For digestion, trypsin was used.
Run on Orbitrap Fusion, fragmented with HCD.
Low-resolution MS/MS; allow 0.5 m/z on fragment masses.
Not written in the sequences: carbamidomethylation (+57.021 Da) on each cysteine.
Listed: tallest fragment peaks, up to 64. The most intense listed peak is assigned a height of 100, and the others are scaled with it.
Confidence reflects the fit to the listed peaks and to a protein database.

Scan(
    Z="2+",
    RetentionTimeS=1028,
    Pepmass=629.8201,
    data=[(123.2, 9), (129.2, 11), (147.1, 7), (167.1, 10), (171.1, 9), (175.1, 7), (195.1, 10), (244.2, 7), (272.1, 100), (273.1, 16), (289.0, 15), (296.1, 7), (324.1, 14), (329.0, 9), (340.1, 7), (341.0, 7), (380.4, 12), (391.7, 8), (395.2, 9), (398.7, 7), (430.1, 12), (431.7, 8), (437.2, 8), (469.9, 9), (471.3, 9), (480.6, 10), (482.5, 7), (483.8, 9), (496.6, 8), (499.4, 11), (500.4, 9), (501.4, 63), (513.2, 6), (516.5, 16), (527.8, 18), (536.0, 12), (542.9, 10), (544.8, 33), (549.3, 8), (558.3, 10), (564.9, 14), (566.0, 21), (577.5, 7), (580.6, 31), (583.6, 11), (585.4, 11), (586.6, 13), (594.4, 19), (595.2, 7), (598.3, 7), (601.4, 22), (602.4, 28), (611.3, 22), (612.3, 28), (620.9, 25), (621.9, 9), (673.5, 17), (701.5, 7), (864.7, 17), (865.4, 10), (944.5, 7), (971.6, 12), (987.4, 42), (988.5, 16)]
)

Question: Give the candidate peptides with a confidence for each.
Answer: VASHYDRPWK [almost certain, 99%]

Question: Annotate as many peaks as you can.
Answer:
- y(1)-H2O+, 129.2
- y(1)+, 147.1
- b(2)+, 171.1
- b(4)+, 395.2
- y(7)++, 501.4
- y(8)++, 544.8
- b(5)+, 558.3
- y(9)++, 580.6
- y(4)+, 586.6
- parent-H2O++, 620.9
- b(6)+, 673.5
- y(5)+, 701.5
- y(6)+, 864.7

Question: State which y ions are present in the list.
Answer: y1, y4, y5, y6, y7, y8 and y9.

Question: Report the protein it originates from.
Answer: Cobalamin biosynthesis protein CobW (cobW, A0AAX3WLI1), residues 307 to 316 (not unique: other genes encoding it, 1).

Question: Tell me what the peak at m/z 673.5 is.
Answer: mz=673.5; ion=b(6)+; description=the first 6 residues (VASHYD), charge 1+